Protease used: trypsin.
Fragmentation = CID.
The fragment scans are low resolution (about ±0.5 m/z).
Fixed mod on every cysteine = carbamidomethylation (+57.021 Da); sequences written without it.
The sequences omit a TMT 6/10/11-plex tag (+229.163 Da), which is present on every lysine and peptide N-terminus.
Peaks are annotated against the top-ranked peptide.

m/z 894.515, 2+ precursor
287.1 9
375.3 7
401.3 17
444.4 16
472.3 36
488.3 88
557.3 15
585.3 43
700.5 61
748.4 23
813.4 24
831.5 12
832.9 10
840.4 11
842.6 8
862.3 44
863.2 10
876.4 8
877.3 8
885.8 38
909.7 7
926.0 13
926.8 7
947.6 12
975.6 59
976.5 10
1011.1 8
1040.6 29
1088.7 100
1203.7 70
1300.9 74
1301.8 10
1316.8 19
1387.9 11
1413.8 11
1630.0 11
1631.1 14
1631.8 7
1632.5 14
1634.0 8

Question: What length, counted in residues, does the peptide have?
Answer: Residue count: 14.

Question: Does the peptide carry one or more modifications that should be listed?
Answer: No reportable modification.

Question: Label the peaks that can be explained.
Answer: 287.1 [b1] | 375.3 [y3] | 401.3 [b2] | 444.4 [a3] | 472.3 [b3] | 488.3 [y4] | 557.3 [a4] | 585.3 [b4] | 700.5 [y6] | 748.4 [b5] | 813.4 [y7] | 862.3 [b6] | 863.2 [b6 iso1] | 885.8 [prec-H2O^2] | 909.7 [y8-NH3] | 947.6 [a7] | 975.6 [b7] | 976.5 [b7 iso1] | 1040.6 [y9] | 1088.7 [b8] | 1203.7 [y10] | 1300.9 [b10] | 1301.8 [b10 iso1] | 1316.8 [y11] | 1387.9 [y12] | 1413.8 [b11]

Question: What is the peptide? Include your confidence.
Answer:
#1 GNAIYNLLPDIISR [99%]

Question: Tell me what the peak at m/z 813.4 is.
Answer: m/z 813.4: y7, the last 7 residues (LPDIISR), charge 1+.

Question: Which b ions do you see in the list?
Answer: b1, b2, b3, b4, b5, b6, b7, b8, b10 and b11.

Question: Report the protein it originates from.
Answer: Condensin complex subunit 1 (NCAPD2, Q15021, Homo sapiens), residues 1160 to 1173; it is shared, with other genes numbering 1.

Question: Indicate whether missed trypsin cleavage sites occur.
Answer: Zero missed sites.